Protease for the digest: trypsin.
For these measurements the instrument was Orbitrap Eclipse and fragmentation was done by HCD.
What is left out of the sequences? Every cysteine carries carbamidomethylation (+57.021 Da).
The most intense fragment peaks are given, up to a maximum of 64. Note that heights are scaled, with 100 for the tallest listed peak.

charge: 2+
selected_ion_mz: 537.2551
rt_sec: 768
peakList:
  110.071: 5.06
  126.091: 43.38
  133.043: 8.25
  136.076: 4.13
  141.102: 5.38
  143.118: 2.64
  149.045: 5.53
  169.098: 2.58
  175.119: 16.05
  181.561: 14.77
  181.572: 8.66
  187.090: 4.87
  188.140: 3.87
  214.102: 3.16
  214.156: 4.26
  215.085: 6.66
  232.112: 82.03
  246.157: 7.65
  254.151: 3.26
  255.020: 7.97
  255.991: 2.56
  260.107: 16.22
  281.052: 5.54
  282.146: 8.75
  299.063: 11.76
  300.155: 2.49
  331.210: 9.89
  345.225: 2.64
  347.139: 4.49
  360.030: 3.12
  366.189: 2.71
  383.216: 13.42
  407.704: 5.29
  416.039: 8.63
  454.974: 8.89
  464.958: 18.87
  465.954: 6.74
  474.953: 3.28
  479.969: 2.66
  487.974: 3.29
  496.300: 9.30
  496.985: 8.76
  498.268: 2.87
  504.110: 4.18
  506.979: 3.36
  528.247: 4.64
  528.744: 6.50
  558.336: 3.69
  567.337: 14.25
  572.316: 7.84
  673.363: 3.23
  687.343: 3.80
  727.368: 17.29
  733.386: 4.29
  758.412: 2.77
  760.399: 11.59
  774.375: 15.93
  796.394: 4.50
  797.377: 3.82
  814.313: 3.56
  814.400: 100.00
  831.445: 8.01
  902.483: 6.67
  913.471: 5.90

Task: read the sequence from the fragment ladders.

The precursor at m/z 537.2551, charge 2+, has a neutral mass of 1072.496 Da.

y series, reading in from the C-terminus, initial value water plus a proton (19.018):
y1 175.119: +156.101 = R
y2 246.157: +71.038 = A
y3 383.216: +137.059 = H
y4 496.300: +113.084 = L/I
y5 567.337: +71.037 = A
y6 727.368: +160.031 = C(+57.02)
y7 814.400: +87.032 = S
y8 913.471: +99.071 = V
Remaining mass between the last y ion and MH+: 160.03 = C(+57.02)

b ions read from the N-terminal end; the starting point is a proton (1.007):
b2 260.107: +259.100 = tentatively C(+57.02) + V, or M + Q, order unknown
b3 347.139: +87.032 = S

So the match is CVSCAIHAR, and its mass works out to 1072.491 Da. These steps cannot tell L from I.

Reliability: 0.99
Interpreted peaks: 814.400 y7; 232.112 a2; 727.368 y6; 260.107 b2; 175.119 y1; 567.337 y5; 383.216 y3; 496.300 y4; 133.043 a1; 246.157 y2; 528.744 p-NH3++; 913.471 y8; 407.704 y7++; 110.071 imm(H); 528.247 p-H2O++; 796.394 y7-H2O; 347.139 b3; 797.377 y7-NH3; 366.189 y3-NH3